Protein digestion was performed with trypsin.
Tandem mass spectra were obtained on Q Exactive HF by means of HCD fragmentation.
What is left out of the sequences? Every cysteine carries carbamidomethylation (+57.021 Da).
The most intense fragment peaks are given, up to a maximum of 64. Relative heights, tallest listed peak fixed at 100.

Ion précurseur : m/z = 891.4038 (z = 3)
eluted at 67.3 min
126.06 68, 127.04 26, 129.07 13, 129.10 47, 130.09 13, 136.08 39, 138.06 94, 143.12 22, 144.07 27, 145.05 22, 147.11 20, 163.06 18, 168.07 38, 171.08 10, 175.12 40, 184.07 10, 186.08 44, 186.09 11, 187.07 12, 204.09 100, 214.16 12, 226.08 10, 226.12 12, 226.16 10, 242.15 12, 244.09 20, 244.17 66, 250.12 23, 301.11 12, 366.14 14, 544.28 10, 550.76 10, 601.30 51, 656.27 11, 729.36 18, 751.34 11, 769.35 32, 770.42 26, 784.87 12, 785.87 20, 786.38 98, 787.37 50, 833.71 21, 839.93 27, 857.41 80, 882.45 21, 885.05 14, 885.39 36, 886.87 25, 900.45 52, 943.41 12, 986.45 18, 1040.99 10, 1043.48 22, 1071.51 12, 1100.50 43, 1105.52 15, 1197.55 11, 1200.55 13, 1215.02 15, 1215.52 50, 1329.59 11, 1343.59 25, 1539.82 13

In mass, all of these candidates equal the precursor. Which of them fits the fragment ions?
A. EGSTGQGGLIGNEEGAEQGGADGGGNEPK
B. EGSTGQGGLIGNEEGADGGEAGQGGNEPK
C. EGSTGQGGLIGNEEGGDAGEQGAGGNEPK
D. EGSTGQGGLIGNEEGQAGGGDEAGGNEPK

Answer: B
Compare the matched b and y ions: 14 for A, 21 for B, 17 for C and 13 for D.

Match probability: 99%
Peak annotations: 129.07 = GA internal, 129.10 = y1-H2O, 130.09 = y1-NH3, 147.11 = y1, 186.09 = GQ internal, 187.07 = b2, 226.08 = NE-H2O internal, 226.16 = y2-H2O, 244.09 = NE internal, 244.17 = y2, 301.11 = GNE internal, 544.28 = y5, 550.76 = y12^2, 601.30 = y6, 656.27 = b8-H2O, 729.36 = y7, 769.35 = b9-H2O, 786.38 = y8, 787.37 = b9, 857.41 = y9, 882.45 = b10-H2O, 885.39 = prec-H2O^3, 886.87 = y19^2, 900.45 = b10, 943.41 = y20^2, 986.45 = y10, 1043.48 = y11, 1071.51 = b12, 1100.50 = y12, 1200.55 = b13, 1215.52 = y13, 1329.59 = b14, 1343.59 = y15